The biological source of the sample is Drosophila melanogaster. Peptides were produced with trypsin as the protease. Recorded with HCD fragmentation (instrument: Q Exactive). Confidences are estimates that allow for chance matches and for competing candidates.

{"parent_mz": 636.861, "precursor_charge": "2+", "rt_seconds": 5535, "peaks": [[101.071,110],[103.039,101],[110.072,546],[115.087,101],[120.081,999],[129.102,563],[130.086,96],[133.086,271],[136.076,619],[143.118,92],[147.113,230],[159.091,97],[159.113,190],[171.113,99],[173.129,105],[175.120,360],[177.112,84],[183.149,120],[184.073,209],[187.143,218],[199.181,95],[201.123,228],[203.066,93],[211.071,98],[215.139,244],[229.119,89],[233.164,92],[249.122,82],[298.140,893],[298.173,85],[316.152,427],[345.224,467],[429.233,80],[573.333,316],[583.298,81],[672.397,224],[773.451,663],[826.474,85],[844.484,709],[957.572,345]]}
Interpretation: DSLLATVLDAVR
Probability: 99%
Other possibilities: none close
Modifications: none
Molecular formula: C55H97N15O19
Monoisotopic mass: 1271.7085 Da
Matched intensity: 50%
Bonds covered: 8 of 11
Observed mass: 1271.707 Da
Residues the ladder does not order: D1-S2, L8-D9, A10-V11
What each peak is: 298.14 b3-H2O, 844.48 y8, 773.45 y7, 345.22 y3, 316.15 b3, 175.12 y1, 957.57 y9, 573.33 y5, 201.12 int SL, 672.40 y6, 173.13 int SL-CO, 171.11 int AV, 203.07 b2, 143.12 int AV-CO, 229.12 int LD, 826.47 y8-H2O, 429.23 b4